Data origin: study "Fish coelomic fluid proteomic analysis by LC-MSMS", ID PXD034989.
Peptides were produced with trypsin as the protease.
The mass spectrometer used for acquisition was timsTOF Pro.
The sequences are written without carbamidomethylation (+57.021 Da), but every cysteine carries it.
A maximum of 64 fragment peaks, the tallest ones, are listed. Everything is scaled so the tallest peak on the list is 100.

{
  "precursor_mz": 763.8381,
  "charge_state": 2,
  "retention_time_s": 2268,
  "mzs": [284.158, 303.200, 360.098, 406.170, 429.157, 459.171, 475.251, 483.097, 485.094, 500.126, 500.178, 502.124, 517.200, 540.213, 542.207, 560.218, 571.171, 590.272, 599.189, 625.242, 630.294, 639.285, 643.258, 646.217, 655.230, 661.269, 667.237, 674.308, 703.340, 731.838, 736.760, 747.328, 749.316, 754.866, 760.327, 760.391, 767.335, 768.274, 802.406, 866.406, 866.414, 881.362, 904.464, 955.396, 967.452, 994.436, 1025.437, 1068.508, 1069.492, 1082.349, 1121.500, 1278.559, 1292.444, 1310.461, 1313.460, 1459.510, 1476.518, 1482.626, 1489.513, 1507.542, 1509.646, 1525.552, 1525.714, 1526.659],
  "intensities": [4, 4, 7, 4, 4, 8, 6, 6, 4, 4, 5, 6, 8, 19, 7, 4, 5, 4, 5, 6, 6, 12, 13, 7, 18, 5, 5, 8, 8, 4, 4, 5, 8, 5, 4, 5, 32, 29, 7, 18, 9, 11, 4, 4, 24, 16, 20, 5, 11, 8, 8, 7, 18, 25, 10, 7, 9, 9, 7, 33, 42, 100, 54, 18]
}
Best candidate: VDEDTTVQVDM(ox)MK
Probability correct: 0.50
Other contenders: VDEDTTVQVDMM(ox)K, probability 0.45
Same sequence; the site is what is uncertain.
Annotated peaks under the best match: 540.213 [y4]; 639.285 [y5]; 767.335 [y6]; 866.414 [y7]; 967.452 [y8]; 1068.508 [y9]; 459.171 [b4]; 560.218 [b5]; 661.269 [b6]; 760.327 [b7]; 703.340 [y6-CH4SO]; 802.406 [y7-CH4SO]; 542.207 [b5-H2O]; 643.258 [b6-H2O]; 731.838 [parent-CH4SO^2+]; 1526.659 [parent]